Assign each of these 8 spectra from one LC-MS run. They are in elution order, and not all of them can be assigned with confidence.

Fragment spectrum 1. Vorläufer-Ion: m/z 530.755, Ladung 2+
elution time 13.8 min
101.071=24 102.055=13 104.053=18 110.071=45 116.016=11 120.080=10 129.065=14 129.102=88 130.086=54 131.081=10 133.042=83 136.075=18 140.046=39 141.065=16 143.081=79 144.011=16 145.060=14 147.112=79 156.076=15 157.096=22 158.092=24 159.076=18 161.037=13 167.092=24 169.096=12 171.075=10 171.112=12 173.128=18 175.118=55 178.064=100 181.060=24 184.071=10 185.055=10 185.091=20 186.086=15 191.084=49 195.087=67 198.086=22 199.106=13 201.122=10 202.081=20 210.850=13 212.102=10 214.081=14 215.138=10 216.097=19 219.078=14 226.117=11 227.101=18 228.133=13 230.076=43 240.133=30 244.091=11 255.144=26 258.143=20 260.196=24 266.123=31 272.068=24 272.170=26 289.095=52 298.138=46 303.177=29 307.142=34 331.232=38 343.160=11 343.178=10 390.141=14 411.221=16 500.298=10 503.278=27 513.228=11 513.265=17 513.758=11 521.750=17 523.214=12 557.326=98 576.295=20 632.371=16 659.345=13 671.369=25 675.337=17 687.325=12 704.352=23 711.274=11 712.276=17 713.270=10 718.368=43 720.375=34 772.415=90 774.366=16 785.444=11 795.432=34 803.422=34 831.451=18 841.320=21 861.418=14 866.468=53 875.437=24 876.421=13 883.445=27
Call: C(+57.02)QTNPEALK [0.99]
PTMs: carbamidomethylation on C1 | Calculated mass: 1059.5019 Da
Labelled peaks:
- y5, 557.326
- y7, 772.415
- y1-H2O, 129.102
- a1, 133.042
- y1, 147.112
- y1-NH3, 130.086
- b2, 289.095
- int(PEA), 298.138
- y3, 331.232
- y8-NH3, 883.445
- y6, 671.369
- b2-NH3, 272.068
- imm(Q), 101.071
- y2, 260.196
- parent-H2O++, 521.750
- int(PEAL), 411.221
- b3, 390.141
- imm(E), 102.055

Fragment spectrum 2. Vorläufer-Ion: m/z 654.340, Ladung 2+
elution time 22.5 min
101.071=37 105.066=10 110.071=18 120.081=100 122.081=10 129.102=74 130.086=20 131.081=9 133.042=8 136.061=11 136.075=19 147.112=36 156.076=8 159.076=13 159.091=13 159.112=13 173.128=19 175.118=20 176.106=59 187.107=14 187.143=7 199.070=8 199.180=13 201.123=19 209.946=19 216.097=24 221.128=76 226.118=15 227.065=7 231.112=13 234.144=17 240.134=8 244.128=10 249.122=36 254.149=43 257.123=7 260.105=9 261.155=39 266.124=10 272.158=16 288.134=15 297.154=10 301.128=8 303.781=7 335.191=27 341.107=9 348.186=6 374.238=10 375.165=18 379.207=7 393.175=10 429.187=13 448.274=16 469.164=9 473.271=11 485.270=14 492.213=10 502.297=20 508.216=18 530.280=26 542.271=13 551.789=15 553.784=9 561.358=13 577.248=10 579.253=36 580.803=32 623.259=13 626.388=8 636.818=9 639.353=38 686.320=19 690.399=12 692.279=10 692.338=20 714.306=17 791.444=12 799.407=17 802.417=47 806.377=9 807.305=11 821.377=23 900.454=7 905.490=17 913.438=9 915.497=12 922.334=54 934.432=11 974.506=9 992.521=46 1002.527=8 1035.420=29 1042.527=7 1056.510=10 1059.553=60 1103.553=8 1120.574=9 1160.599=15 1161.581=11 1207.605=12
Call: VSQSNTELLTSK picked at isotope +1 [0.90]
PTMs: none | Calculated mass: 1305.6776 Da
Labelled peaks:
- y1-H2O, 129.102
- y9, 992.521
- imm(Q), 101.071
- y1, 147.112
- y3, 335.191
- y1-NH3, 130.086
- y2, 234.144
- y8, 905.490
- y4, 448.274
- y10-H2O++, 551.789
- b2, 187.107
- a2, 159.112
- y5, 561.358
- y6, 690.399
- y11, 1207.605
- y7, 791.444
- b10-NH3, 1056.510
- b3-H2O, 297.154
- y9-H2O, 974.506
- y10, 1120.574
- y10-NH3, 1103.553

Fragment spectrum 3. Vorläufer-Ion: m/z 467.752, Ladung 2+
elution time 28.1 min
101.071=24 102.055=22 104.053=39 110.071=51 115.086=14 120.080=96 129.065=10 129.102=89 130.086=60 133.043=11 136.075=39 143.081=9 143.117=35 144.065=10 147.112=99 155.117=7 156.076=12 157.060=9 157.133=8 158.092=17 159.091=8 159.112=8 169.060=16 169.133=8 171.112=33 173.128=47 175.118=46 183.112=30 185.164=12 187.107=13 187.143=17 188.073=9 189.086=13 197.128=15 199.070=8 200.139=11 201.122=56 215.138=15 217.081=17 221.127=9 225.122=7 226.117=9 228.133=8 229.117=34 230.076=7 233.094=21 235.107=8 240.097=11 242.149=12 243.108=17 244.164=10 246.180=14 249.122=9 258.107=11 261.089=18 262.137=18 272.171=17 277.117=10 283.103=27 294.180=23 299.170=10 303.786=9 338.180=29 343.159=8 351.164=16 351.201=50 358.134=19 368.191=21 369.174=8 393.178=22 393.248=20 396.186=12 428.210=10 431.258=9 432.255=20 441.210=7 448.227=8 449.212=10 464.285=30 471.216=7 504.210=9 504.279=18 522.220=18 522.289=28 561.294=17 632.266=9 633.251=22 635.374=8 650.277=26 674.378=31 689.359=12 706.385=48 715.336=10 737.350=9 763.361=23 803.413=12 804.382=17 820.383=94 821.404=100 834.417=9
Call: LDNQIGFK [0.99]
PTMs: none | Calculated mass: 933.4920 Da
Labelled peaks:
- y7, 821.404
- y1, 147.112
- imm(F), 120.080
- y1-H2O, 129.102
- y1-NH3, 130.086
- a2, 201.122
- y3, 351.201
- y6, 706.385
- b2, 229.117
- y4, 464.285
- imm(Q), 101.071
- y2, 294.180
- int(DNQ), 358.134
- y7-NH3, 804.382
- y6-NH3, 689.359
- int(QIG), 299.170
- b3, 343.159
- b4, 471.216

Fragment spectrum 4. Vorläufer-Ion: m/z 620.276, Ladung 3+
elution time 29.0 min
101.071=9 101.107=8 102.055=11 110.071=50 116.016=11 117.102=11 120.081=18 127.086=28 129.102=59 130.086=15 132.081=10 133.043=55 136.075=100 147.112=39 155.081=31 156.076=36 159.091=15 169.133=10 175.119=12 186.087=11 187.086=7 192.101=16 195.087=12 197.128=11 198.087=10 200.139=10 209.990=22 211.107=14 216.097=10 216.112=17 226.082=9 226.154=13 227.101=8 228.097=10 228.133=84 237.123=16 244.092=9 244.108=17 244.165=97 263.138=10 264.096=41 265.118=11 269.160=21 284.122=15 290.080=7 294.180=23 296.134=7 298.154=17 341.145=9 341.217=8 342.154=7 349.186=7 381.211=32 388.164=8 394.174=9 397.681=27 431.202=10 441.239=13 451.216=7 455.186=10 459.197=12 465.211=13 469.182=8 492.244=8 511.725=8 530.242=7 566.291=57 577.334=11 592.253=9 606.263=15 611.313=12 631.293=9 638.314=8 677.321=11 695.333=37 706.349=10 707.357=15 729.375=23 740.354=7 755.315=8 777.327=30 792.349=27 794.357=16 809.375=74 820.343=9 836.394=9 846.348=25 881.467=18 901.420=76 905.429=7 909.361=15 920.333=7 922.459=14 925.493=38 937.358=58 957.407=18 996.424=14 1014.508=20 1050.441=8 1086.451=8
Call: YTGHFGGGC(+57.02)INEGQSFK [0.99]
PTMs: carbamidomethylation on C9 | Calculated mass: 1857.8104 Da
Labelled peaks:
- imm(Y), 136.075
- y7, 809.375
- y1-H2O, 129.102
- b9, 937.358
- y5, 566.291
- imm(C(cam)), 133.043
- imm(H), 110.071
- y1, 147.112
- y6, 695.333
- y3, 381.211
- b8, 777.327
- y7-NH3, 792.349
- y2, 294.180
- imm(F), 120.081
- a2, 237.123
- y1-NH3, 130.086
- b5, 606.263
- a9, 909.361
- y8, 922.459
- b4, 459.197
- imm(E), 102.055
- y6-H2O, 677.321
- b2, 265.118
- a4, 431.202
- imm(Q), 101.071
- imm(K), 101.107
- int(C(+57.02)IN), 388.164
- y4-NH3, 492.244
- b9++, 469.182
- b10, 1050.441
- y8-NH3, 905.429
- int(TGH), 296.134
- int(GHF), 342.154

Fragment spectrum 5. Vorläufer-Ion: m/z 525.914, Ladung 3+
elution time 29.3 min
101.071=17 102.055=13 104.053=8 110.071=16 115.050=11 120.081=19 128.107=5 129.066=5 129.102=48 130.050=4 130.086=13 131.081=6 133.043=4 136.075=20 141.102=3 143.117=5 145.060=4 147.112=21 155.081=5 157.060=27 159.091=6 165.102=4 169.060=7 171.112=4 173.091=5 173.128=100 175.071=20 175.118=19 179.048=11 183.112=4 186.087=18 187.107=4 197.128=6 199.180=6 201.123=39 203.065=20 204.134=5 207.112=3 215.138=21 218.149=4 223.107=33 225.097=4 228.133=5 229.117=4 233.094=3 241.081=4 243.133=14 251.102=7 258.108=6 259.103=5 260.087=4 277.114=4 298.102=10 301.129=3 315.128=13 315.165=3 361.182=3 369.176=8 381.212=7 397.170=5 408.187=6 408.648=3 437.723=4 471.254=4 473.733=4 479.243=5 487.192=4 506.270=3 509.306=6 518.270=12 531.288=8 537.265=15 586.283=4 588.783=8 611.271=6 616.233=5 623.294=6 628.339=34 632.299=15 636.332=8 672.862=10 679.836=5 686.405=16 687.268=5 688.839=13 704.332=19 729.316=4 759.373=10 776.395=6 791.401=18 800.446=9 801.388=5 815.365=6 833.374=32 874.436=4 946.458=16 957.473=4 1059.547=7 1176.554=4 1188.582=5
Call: SDGQELIEADHYAK [0.99]
PTMs: none | Calculated mass: 1574.7213 Da
Labelled peaks:
- y1-H2O, 129.102
- y2-NH3, 201.123
- y7, 833.374
- y1, 147.112
- a2, 175.071
- b2, 203.065
- imm(Y), 136.075
- y6, 704.332
- imm(Q), 101.071
- y8, 946.458
- imm(H), 110.071
- y1-NH3, 130.086
- imm(E), 102.055
- int(GQE), 315.128
- y4, 518.270
- y3, 381.212
- y9, 1059.547
- y7-H2O, 815.365
- y7-H2O++, 408.187
- y10, 1188.582
- y8++, 473.733
- y2, 218.149
- int(ADHY), 487.192
- b3, 260.087
- y10-NH3++, 586.283

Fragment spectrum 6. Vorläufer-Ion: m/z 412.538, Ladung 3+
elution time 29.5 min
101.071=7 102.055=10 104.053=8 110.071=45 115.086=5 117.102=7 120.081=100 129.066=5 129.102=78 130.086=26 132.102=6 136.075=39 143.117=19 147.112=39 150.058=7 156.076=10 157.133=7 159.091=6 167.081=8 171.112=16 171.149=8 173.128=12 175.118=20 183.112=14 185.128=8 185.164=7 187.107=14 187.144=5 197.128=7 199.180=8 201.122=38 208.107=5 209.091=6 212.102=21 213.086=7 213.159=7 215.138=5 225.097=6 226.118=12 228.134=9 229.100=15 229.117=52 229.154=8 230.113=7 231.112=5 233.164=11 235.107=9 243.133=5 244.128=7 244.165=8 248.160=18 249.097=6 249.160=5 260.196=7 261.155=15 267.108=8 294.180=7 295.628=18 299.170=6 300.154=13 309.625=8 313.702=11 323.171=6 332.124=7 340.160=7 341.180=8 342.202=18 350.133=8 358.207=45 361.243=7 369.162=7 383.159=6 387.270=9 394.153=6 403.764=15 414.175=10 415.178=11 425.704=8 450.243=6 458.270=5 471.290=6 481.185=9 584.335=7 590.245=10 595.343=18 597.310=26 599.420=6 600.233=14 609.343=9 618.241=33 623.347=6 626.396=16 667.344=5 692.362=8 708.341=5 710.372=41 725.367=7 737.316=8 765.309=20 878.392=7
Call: C(+39.99)IHSHFIPNK [0.70]
Labelled peaks:
- imm(F), 120.081
- y1-H2O, 129.102
- imm(H), 110.071
- y3, 358.207
- y1, 147.112
- b5, 618.241
- y1-NH3, 130.086
- b6, 765.309
- a2, 229.100
- y2, 261.155
- b5-H2O, 600.233
- a5, 590.245
- b4, 481.185
- y3-NH3, 341.180
- b5++, 309.625
- a6, 737.316
- y2-NH3, 244.128
- b7, 878.392
- b3, 394.153
- b6++, 383.159
- y4, 471.290

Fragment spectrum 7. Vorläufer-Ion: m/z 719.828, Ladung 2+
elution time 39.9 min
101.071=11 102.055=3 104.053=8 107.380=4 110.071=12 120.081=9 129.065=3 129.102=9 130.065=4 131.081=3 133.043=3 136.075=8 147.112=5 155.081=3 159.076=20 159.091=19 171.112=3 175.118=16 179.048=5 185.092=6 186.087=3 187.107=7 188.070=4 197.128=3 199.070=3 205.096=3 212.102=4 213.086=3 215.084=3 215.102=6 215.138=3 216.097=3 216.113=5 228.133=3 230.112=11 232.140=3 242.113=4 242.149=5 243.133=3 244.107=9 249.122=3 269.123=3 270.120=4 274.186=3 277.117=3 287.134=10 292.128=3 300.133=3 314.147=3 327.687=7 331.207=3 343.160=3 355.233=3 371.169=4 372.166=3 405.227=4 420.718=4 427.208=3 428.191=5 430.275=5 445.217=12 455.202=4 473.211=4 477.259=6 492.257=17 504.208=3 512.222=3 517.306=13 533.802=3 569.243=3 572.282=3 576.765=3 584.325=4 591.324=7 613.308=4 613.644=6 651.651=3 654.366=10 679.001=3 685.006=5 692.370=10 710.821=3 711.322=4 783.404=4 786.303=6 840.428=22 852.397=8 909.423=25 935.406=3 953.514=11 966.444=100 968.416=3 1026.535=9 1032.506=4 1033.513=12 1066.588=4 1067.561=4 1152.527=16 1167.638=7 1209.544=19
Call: TGAGWGGC(+57.02)TVSMVR [0.99]
PTMs: carbamidomethylation on C8 | Calculated mass: 1437.6493 Da
Labelled peaks:
- y9, 966.444
- y8, 909.423
- b2, 159.076
- y11, 1209.544
- imm(W), 159.091
- y4, 492.257
- y1, 175.118
- y10, 1152.527
- a5, 445.217
- int(GA-CO), 101.071
- b3, 230.112
- b4, 287.134
- y6, 692.370
- int(GW), 244.107
- y7, 852.397
- imm(M), 104.053
- int(VS), 187.107
- y5, 591.324
- int(GW-CO), 216.113
- y3, 405.227
- b5, 473.211
- b3-H2O, 212.102
- b5-H2O, 455.202
- parent-NH3++, 711.322
- int(GA), 129.065
- int(GAGW), 372.166
- a2, 131.081
- int(GAG), 186.087
- b6-H2O, 512.222
- y10++, 576.765
- b7-H2O, 569.243
- parent-H2O++, 710.821
- imm(C(cam)), 133.043
- y2, 274.186
- b4-H2O, 269.123

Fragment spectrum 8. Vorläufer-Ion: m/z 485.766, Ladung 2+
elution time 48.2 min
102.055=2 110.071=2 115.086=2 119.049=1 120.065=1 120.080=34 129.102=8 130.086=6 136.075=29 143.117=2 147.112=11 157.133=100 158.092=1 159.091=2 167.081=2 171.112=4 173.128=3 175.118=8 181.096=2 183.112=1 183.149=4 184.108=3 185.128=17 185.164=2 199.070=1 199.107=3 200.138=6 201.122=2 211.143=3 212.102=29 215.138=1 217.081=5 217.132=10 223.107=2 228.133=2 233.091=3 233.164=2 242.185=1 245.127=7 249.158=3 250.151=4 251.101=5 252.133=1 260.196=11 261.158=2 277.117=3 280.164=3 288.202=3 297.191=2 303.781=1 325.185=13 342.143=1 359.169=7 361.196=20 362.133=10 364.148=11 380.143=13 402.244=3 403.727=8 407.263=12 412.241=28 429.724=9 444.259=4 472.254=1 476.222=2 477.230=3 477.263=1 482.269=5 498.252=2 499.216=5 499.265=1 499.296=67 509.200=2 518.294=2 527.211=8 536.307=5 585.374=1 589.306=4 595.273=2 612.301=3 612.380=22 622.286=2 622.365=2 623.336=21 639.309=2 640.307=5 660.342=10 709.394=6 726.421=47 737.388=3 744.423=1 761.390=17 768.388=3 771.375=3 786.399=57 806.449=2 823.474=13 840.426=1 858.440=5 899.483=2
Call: AIYSEFLK [0.99]
PTMs: none | Calculated mass: 969.5171 Da
Labelled peaks:
- a2, 157.133
- y6, 786.399
- imm(F), 120.080
- imm(Y), 136.075
- y5, 623.336
- b2, 185.128
- int(YSE), 380.143
- y3, 407.263
- y2, 260.196
- y1, 147.112
- int(SEF), 364.148
- int(YSE-H2O), 362.133
- y1-H2O, 129.102
- int(YSEF), 527.211
- y1-NH3, 130.086
- y4, 536.307
- y6-H2O, 768.388
- int(SEFL), 477.230
- imm(E), 102.055
- y4-H2O, 518.294
- y7, 899.483
- y2-H2O, 242.185

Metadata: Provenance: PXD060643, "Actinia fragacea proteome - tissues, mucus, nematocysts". Taxonomy: Actinia fragacea. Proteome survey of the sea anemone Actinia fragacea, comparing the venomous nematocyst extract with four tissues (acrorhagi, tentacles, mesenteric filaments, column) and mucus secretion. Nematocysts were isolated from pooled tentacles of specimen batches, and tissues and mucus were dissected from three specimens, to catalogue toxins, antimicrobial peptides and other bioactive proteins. The sample: extract: SDT buffer protein extract, trypsin digest. Proteolytic enzyme: trypsin. MS instrument: Q Exactive HF | fragmentation: HCD.